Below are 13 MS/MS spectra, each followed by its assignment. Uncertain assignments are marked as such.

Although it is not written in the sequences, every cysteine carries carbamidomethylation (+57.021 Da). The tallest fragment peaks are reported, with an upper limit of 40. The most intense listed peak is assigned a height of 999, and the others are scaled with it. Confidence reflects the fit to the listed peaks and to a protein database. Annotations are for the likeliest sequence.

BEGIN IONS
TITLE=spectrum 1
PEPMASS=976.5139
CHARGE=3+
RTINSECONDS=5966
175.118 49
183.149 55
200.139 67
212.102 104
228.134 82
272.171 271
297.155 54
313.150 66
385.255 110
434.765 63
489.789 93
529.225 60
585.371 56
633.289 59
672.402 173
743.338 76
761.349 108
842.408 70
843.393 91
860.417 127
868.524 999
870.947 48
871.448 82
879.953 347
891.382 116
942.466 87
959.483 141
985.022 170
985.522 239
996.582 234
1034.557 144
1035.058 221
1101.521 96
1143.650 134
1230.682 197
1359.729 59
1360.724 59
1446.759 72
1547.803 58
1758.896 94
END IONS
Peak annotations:
m/z 175.118: y1+
m/z 200.139: a2+
m/z 212.102: int PN
m/z 228.134: b2+
m/z 272.171: y2+
m/z 297.155: b3-H2O+
m/z 313.150: int PNT
m/z 385.255: y3+
m/z 434.765: y8++
m/z 489.789: y9-H2O++
m/z 529.225: int PNTSE
m/z 585.371: y5+
m/z 672.402: y6+
m/z 743.338: b7-H2O+
m/z 761.349: b7+
m/z 842.408: b8-H2O+
m/z 843.393: b8-NH3+
m/z 860.417: b8+
m/z 868.524: y8+
m/z 870.947: y16-H2O++
m/z 871.448: y16-H2O++ M+1
m/z 879.953: y16++
m/z 942.466: b9-NH3+
m/z 959.483: b9+
m/z 985.022: y18++
m/z 985.522: y18++ M+1
m/z 996.582: y9+
m/z 1034.557: y19++
m/z 1035.058: y19++ M+1
m/z 1143.650: y10+
m/z 1230.682: y11+
m/z 1359.729: y12+
m/z 1360.724: y12+ M+1
m/z 1446.759: y13+
m/z 1547.803: y14+
m/z 1758.896: y16+
Interpretation: NLSMDSLVVPLPNTSESFQPVSTVLPR (prob. 99%)
Modifications: none; Backbone bonds with an ion: 17 of 26

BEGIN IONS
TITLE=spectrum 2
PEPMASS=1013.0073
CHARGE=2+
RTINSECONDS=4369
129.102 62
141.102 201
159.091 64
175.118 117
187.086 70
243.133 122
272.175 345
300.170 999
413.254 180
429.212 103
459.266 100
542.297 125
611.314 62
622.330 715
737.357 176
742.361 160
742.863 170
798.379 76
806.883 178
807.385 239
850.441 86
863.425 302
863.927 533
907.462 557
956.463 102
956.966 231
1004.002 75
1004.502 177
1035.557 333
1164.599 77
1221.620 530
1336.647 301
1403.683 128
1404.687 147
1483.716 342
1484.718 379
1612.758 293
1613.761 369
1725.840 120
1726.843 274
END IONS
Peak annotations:
m/z 159.091: imm. W
m/z 175.118: y1+
m/z 243.133: int IE
m/z 272.175: a2+
m/z 300.170: b2+
m/z 413.254: b3+
m/z 429.212: int WIE
m/z 459.266: y5+
m/z 542.297: b4+
m/z 611.314: y12++
m/z 622.330: y6+
m/z 737.357: y7+
m/z 742.361: y14++
m/z 742.863: y14++ M+1
m/z 806.883: y15++
m/z 807.385: y15++ M+1
m/z 850.441: y8+
m/z 863.425: y16++
m/z 863.927: y16++ M+1
m/z 907.462: y9+
m/z 956.463: y17++
m/z 956.966: y17++ M+1
m/z 1004.002: prec-H2O++
m/z 1004.502: prec-NH3++
m/z 1035.557: y10+
m/z 1164.599: y11+
m/z 1221.620: y12+
m/z 1336.647: y13+
m/z 1403.683: b12+
m/z 1404.687: b12+ M+1
m/z 1483.716: y14+
m/z 1484.718: y14+ M+1
m/z 1612.758: y15+
m/z 1613.761: y15+ M+1
m/z 1725.840: y16+
Interpretation: LWIEFDGEKGLDYGGVAR (prob. 99%)
Modifications: none; Backbone bonds with an ion: 14 of 17

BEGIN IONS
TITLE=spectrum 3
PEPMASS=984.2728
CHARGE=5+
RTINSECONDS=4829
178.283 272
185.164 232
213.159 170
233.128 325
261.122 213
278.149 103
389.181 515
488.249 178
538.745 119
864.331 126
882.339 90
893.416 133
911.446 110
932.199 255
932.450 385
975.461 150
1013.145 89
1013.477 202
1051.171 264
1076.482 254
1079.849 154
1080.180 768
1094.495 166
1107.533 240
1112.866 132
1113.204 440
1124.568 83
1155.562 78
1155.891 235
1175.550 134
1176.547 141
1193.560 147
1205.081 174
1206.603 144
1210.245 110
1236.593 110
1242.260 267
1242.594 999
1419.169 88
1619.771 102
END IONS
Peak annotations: no ion series assigned
Interpretation: no reliable match

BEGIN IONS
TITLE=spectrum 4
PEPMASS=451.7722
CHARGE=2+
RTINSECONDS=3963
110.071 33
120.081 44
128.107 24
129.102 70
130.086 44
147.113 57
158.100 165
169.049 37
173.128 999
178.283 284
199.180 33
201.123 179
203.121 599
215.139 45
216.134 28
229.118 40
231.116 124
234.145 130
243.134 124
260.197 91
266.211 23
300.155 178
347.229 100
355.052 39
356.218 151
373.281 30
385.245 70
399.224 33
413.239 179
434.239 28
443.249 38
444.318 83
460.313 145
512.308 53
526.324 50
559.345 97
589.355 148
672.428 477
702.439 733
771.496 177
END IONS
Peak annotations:
m/z 129.102: y1-H2O+
m/z 130.086: y1-NH3+
m/z 147.113: y1+
m/z 203.121: a2+
m/z 231.116: b2+
m/z 260.197: y2+
m/z 300.155: int IDA
m/z 373.281: y3+
m/z 399.224: int VIDA
m/z 413.239: int IDAL
m/z 444.318: y4+
m/z 559.345: y5+
m/z 672.428: y6+
m/z 771.496: y7+
Interpretation: MVIDALLK (prob. 65%); else MIVDALLK (prob. 10%); else other (prob. 25%)
Two adjacent residues could be the other way round.

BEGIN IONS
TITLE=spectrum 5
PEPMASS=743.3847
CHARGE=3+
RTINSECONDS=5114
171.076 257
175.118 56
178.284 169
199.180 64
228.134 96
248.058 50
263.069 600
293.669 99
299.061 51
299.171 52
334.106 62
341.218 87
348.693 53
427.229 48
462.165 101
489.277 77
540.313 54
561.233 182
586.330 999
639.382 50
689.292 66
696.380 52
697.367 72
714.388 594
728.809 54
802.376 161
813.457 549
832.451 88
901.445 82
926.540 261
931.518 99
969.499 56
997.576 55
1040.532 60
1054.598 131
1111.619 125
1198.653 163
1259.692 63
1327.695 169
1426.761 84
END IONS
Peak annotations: no ion series assigned
Interpretation: none found

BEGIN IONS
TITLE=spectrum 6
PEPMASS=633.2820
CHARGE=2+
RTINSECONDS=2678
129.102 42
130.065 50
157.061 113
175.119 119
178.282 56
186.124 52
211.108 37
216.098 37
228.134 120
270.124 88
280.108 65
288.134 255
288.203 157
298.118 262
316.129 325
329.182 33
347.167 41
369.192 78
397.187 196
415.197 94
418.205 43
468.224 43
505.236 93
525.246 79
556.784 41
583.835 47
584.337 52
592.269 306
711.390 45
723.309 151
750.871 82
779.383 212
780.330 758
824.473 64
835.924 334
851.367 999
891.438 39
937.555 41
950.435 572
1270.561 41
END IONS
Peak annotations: no ion series assigned
Interpretation: not identified

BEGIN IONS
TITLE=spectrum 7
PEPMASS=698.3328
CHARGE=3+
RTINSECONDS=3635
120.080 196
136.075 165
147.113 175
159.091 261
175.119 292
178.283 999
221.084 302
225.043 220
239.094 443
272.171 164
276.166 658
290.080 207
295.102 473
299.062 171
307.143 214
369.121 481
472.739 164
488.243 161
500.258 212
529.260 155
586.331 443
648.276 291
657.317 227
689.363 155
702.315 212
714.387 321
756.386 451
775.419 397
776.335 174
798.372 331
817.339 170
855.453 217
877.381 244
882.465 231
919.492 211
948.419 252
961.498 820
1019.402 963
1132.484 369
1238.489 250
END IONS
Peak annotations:
m/z 147.113: y1+
m/z 159.091: imm. W
m/z 472.739: y8-NH3++
m/z 500.258: b5+
m/z 702.315: b7+
m/z 775.419: y7+
m/z 817.339: b8+
m/z 961.498: y8+
m/z 1019.402: b10+
m/z 1132.484: b11+
Interpretation: RGTGQSDDSDIWDDTALIK (prob. 90%)
Modifications: none; Backbone bonds with an ion: 7 of 18

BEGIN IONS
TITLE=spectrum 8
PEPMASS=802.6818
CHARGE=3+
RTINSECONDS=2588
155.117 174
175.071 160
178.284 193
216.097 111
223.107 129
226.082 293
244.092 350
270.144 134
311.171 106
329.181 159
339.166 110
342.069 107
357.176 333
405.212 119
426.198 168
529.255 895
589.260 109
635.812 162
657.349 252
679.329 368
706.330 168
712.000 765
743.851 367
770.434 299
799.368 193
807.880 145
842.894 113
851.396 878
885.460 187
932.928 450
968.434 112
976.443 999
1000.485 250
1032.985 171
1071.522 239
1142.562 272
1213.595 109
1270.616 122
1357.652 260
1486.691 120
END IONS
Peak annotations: no ion series assigned
Interpretation: unassigned

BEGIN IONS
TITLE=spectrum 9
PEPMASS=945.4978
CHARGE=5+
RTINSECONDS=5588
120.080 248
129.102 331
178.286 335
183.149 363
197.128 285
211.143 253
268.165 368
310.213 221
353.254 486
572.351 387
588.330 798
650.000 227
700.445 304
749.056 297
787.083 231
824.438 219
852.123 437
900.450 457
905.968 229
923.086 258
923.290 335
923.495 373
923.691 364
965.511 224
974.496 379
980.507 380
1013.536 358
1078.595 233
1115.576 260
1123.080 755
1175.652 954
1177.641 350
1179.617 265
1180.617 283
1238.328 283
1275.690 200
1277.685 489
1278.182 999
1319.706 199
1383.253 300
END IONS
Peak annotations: no ion series assigned
Interpretation: not identified

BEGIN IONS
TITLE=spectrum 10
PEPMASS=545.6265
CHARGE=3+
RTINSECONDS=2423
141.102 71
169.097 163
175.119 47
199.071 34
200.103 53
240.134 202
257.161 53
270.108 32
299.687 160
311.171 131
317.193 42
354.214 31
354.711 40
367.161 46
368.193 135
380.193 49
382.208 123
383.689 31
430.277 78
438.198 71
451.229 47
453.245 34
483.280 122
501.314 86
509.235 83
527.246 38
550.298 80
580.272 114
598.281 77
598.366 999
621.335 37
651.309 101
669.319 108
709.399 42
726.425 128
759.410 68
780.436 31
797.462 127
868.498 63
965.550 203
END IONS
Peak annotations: no ion series assigned
Interpretation: unknown

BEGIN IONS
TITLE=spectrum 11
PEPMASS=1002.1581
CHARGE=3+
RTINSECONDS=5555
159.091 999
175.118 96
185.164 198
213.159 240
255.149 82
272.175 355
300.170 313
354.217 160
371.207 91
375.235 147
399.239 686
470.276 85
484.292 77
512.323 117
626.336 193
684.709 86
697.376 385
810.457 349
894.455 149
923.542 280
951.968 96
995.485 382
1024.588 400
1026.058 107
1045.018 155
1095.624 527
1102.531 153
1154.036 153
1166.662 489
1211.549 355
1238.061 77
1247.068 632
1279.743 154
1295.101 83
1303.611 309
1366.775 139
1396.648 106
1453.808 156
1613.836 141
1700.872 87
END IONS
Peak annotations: no ion series assigned
Interpretation: no reliable match

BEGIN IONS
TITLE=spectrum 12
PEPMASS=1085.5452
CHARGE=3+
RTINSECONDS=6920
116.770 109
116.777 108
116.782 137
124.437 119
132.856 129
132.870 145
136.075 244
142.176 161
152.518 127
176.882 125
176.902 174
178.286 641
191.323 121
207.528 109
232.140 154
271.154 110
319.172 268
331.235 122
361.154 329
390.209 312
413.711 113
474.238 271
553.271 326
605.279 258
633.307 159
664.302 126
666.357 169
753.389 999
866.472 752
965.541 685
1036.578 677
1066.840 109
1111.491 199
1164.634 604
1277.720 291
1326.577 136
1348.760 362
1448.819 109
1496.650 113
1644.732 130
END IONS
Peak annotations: no ion series assigned
Interpretation: no reliable match

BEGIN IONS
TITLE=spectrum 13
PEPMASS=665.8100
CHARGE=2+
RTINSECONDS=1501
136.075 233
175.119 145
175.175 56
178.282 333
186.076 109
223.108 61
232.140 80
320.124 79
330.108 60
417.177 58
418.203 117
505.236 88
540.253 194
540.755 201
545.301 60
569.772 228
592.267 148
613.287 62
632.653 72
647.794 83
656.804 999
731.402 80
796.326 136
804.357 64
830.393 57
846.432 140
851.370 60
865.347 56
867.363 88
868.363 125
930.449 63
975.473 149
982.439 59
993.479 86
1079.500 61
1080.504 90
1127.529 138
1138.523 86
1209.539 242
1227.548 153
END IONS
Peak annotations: no ion series assigned
Interpretation: no peptide assigned

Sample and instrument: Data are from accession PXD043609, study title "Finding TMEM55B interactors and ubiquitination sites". organism=Homo sapiens. The study asks how the lysosomal protein TMEM55B coordinates cellular responses to oxidative stress. GFP-tagged TMEM55B (wild type or the PPXY-motif mutant P66A) was immunoprecipitated from U2OS cells treated with or without sodium arsenite, and the interactors and ubiquitination sites of TMEM55B were identified by mass spectrometry. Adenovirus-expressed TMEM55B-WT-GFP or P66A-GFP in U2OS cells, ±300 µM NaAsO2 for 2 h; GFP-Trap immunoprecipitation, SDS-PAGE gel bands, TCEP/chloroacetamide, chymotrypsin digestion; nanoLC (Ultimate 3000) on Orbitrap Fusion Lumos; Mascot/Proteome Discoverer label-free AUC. Spectra were recorded on Orbitrap Fusion Lumos using HCD fragmentation.